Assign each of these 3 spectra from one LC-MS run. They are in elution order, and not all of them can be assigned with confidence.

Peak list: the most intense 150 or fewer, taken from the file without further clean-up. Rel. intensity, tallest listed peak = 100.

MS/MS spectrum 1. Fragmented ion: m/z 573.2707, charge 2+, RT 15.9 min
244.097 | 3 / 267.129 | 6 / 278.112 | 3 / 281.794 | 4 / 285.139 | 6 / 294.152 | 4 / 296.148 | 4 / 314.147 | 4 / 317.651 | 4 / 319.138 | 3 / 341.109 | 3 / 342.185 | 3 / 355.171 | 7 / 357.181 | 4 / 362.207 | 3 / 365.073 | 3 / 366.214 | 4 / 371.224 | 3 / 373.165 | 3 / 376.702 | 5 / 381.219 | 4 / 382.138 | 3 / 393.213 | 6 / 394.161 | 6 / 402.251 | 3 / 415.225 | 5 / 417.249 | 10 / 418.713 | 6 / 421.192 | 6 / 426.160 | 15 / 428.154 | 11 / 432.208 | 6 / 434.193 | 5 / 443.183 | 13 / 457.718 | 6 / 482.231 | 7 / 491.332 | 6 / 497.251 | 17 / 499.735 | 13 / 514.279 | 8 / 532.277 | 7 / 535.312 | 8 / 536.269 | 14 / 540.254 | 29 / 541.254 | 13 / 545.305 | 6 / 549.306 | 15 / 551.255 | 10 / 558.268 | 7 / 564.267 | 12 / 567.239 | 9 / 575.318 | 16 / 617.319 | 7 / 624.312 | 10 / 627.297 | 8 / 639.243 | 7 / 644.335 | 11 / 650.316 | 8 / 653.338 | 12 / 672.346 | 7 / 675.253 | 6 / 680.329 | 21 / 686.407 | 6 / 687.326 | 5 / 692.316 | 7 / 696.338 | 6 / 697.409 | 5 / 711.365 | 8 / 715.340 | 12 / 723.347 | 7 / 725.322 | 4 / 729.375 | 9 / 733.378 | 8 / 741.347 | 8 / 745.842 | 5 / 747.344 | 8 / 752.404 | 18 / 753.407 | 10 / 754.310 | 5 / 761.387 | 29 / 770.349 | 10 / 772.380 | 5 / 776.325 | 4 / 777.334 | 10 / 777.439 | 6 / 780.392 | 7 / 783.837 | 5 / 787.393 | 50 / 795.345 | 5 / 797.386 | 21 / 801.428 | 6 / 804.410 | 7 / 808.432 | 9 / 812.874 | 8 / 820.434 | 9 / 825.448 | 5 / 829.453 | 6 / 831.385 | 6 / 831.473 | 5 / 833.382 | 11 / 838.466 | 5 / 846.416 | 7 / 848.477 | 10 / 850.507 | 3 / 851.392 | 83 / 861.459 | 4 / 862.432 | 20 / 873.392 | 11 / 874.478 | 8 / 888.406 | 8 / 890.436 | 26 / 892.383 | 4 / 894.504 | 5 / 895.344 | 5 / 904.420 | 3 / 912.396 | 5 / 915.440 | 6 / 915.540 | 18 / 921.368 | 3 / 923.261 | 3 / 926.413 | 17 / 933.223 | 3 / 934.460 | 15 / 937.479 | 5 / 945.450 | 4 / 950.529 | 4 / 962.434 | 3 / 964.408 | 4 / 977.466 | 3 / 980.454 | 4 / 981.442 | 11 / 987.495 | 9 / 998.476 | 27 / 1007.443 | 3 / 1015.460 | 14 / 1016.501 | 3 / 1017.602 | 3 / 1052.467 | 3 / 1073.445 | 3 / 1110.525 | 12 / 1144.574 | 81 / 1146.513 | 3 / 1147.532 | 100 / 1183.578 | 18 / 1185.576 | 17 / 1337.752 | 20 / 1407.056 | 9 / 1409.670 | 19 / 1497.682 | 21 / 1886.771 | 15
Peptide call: FFGNLM(ox)DASK (medium)
Neutral mass: 1144.527 Da
Peak assignments: 567.239 -> y5, 680.329 -> y6, 851.392 -> y8, 998.476 -> y9, 499.735 -> y9 2+, 912.396 -> b8, 777.334 -> y7-NH3, 787.393 -> y8-CH4SO, 833.382 -> y8-H2O, 934.460 -> y9-CH4SO, 980.454 -> y9-H2O, 981.442 -> y9-NH3, 564.267 -> p-H2O 2+

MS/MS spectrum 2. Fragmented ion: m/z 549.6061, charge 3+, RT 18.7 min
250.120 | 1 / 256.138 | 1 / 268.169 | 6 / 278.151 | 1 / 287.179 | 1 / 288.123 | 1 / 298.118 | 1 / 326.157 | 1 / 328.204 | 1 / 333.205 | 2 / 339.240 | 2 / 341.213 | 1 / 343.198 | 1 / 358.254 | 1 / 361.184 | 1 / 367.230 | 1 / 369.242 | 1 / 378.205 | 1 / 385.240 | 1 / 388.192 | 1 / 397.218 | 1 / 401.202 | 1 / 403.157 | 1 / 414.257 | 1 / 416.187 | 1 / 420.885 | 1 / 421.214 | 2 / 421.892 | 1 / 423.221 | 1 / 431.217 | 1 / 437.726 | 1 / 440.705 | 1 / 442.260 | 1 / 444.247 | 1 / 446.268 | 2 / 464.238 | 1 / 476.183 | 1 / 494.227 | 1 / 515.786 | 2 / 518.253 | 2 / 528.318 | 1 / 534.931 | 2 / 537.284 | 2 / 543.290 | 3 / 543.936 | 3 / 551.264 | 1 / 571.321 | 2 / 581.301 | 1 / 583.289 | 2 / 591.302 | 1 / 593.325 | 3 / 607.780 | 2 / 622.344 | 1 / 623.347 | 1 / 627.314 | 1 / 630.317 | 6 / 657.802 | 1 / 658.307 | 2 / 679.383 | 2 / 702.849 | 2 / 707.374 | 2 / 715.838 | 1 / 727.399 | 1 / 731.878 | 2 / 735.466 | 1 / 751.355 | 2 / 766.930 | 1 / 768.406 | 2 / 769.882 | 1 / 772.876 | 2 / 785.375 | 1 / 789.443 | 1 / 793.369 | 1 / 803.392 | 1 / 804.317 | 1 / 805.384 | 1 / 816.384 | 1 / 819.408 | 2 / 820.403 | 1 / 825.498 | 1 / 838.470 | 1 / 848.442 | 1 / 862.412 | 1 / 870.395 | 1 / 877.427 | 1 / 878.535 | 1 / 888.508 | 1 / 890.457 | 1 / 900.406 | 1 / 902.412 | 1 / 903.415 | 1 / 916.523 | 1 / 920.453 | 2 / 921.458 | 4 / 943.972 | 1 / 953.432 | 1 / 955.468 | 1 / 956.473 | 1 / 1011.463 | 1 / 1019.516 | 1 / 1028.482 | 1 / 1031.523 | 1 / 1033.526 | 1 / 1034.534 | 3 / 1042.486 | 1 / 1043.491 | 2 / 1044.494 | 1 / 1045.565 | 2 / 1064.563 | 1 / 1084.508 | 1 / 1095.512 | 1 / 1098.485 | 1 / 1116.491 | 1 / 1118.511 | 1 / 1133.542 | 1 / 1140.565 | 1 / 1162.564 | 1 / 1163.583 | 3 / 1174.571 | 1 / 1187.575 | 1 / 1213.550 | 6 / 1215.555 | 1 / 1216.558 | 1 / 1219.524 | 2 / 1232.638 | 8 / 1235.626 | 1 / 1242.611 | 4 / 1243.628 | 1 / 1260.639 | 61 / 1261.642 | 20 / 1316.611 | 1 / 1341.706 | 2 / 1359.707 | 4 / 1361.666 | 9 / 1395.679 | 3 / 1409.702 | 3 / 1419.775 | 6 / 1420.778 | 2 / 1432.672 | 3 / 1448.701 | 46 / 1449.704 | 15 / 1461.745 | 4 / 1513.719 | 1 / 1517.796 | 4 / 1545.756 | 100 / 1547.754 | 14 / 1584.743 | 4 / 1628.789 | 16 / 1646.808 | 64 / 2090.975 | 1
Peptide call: TPSEADRWLEEVSK (very low)
Neutral mass: 1645.796 Da
Peak assignments: 591.302 -> y5, 890.457 -> y7, 581.301 -> y9 2+, 1232.638 -> y10, 1361.666 -> y11, 1448.701 -> y12, 1545.756 -> y13, 657.802 -> b11 2+, 444.247 -> y4-H2O, 543.936 -> p-NH3 3+, 1646.808 -> p, 1449.704 -> y12 iso1

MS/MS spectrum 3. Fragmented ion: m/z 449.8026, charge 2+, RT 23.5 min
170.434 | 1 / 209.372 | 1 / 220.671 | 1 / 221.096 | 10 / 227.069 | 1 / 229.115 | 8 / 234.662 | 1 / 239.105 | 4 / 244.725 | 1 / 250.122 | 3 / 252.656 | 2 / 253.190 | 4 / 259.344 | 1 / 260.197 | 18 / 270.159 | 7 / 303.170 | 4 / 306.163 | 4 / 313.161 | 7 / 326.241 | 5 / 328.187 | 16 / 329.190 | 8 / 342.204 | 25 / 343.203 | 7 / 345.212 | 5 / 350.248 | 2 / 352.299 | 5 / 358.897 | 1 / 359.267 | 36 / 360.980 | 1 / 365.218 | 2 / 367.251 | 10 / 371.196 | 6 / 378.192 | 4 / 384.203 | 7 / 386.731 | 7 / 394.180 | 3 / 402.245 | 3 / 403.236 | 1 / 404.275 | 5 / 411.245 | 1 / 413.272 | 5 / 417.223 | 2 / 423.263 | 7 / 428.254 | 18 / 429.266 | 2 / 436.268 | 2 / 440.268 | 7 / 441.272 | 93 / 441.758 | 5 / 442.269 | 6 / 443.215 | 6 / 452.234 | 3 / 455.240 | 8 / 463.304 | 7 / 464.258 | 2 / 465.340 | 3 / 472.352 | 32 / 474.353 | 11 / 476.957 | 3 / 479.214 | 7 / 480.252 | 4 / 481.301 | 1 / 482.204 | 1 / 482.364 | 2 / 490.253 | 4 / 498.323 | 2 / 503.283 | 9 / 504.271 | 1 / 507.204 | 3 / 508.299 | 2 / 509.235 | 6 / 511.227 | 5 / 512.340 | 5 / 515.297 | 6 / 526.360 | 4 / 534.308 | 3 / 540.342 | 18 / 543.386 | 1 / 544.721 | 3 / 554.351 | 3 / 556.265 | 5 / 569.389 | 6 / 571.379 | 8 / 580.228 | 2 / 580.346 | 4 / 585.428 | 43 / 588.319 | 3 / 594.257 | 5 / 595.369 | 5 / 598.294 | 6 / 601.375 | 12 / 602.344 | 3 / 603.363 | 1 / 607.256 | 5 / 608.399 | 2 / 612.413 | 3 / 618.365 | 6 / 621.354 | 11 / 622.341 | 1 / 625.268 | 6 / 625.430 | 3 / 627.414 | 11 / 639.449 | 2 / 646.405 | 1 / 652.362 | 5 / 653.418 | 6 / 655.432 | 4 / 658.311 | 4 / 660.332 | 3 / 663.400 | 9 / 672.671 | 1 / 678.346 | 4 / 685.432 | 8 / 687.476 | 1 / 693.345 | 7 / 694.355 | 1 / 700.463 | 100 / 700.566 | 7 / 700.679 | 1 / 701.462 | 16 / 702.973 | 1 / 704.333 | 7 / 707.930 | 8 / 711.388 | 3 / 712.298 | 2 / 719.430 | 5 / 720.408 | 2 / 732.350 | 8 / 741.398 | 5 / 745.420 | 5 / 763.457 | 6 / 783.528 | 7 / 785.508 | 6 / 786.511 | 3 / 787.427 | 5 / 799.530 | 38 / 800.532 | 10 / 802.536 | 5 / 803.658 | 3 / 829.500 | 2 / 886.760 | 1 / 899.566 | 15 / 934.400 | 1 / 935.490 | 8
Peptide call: VVDLLVIK (fairly high)
Calculated mass: 897.5899 Da
Error: +0.8 ppm
Neutral mass: 897.591 Da
Peak assignments: 260.197 -> y2, 359.267 -> y3, 472.352 -> y4, 585.428 -> y5, 700.463 -> y6, 799.530 -> y7, 540.342 -> b5, 328.187 -> int(VDL), 342.204 -> int(DLL), 441.272 -> int(VDLL), 329.190 -> int(VDL) iso1, 701.462 -> y6 iso1, 800.532 -> y7 iso1

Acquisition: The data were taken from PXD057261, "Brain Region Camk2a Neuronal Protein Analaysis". The sample was taken from Mus musculus. Camk2a+ excitatory neurons in mice were labelled in vivo with a cell-type-specific BONCAT tool (mutant PheRS expressed under Camk2a-Cre), brain regions were dissected, and labelled nascent proteins were enriched and analysed by LC-MS. These runs compare cortex from a BONCAT transgenic mouse with a wild-type background control to identify labelled neuronal proteins. Recorded for this sample: extract: BONCAT-labelled protein enrichment (DBCO beads). Digestion of the proteins employed trypsin. Mass spectrometer used: timsTOF Pro.